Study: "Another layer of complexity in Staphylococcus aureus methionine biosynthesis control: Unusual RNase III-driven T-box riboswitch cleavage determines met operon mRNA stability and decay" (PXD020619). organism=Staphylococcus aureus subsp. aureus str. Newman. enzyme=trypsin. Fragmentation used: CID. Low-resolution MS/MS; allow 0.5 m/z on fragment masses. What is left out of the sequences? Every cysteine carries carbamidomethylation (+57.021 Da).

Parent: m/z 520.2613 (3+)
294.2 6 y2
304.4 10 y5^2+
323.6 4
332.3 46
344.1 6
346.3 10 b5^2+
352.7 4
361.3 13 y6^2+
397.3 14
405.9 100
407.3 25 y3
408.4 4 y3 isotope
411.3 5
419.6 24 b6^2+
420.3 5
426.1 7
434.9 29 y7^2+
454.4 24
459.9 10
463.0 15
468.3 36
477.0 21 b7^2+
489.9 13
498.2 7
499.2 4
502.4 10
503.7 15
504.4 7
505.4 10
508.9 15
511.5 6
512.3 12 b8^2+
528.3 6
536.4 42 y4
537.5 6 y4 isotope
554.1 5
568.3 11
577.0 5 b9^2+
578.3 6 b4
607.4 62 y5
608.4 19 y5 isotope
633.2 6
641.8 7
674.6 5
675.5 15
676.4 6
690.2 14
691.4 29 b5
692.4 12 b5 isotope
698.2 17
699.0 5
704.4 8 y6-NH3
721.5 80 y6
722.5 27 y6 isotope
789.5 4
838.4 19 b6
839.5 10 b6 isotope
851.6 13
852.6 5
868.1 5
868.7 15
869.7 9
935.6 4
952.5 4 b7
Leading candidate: YNHYLFNAELFK
Confidence: secure
Modified residues: none
Mass error: +0.3 ppm
Cleavages seen: 7 of 11
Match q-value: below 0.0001
From protein: D-lactate dehydrogenase (NWMN_2459, A0A0H3KAJ0)
Residues: 213-224
Species: Staphylococcus aureus
Measured neutral mass: 1557.762 Da
Stretches of unproven order: Y1-Y4, F11-K12